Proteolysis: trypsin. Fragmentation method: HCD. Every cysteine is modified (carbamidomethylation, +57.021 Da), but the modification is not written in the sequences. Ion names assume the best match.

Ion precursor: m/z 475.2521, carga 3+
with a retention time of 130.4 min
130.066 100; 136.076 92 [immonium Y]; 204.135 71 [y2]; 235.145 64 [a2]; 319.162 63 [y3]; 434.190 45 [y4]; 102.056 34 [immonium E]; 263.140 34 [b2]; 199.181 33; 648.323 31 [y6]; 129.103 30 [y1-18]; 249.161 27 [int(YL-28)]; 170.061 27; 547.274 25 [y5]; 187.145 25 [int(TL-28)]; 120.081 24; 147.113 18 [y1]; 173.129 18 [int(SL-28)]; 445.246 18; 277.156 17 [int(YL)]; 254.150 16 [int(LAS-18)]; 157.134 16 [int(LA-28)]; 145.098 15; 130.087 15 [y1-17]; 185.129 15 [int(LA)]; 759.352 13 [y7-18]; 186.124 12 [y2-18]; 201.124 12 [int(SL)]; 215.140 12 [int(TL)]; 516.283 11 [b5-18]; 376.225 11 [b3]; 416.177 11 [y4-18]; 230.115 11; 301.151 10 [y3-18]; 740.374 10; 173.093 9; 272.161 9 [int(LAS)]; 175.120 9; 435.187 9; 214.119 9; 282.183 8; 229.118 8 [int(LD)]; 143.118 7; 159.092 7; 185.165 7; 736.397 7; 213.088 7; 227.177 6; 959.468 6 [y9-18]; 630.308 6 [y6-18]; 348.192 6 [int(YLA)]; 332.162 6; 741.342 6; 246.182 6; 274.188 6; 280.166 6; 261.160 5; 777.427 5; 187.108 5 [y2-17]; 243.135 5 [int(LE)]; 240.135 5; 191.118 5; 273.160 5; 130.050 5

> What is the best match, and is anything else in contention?
VYLASLETLDN(+0.98)GK (confidence 99%)

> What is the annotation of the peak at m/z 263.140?
The peak at m/z 263.140 is the ion b2, which here means the first 2 residues (VY), charge 1+.

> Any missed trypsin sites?
None were missed.

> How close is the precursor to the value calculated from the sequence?
The m/z calculates to 475.2487, so the error is +7.2 ppm.

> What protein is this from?
Aldehyde dehydrogenase X, mitochondrial (ALDH1B1, P30837), residues 117 to 129.